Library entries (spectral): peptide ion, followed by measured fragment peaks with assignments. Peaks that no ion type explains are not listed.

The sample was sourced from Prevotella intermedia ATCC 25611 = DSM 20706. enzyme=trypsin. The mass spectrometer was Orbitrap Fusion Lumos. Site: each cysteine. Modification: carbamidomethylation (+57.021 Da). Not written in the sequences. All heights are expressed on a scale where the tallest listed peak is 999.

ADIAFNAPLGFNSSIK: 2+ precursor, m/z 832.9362
(120.081,91) imm F, (129.102,21) y1-H2O, (147.113,47) y1, (183.149,32) internal PL-CO,
(185.129,43) internal IA, (186.087,40) internal NA, (187.071,50) b2, (191.118,77) internal AF-CO,
(201.124,32) internal SI, (211.144,30) internal PL, (219.113,94) internal AF, (229.118,41) internal DI,
(260.197,30) y2, (262.119,103) internal FN, (268.166,33) internal PLG, (272.161,51) a3,
(282.145,23) b3-H2O, (300.156,543) b3, (333.156,161) internal AFN, (343.198,50) a4,
(347.230,43) y3, (353.183,21) b4-H2O, (371.193,214) b4, (404.194,84) internal AFNA,
(415.235,35) internal PLGF, (430.209,20) internal FNAP, (434.262,90) y4, (447.225,19) internal DIAF,
(481.770,43) y9++, (490.268,42) a5, (518.262,35) b5, (529.278,57) internal PLGFN,
(531.278,23) y5-NH3, (548.305,154) y5, (615.279,49) b6-NH3, (616.308,37) internal PLGFNS,
(632.306,39) b6, (685.332,53) b7-H2O, (695.374,76) y6, (703.343,124) b7,
(752.395,244) y7, (865.479,78) y8, (944.523,54) y9-H2O, (945.514,74) y9-NH3,
(962.533,999) y9, (1033.569,273) y10, (1130.589,58) y11-NH3, (1147.613,225) y11,
(1148.615,238) y11 iso1, (1277.656,33) y12-NH3, (1278.660,38) y12-NH3 iso1, (1294.682,144) y12,
(1348.697,18) y13-NH3, (1349.694,22) y13-NH3 iso1, (1365.718,51) y13, (1366.720,59) y13 iso1
Confidence: near certain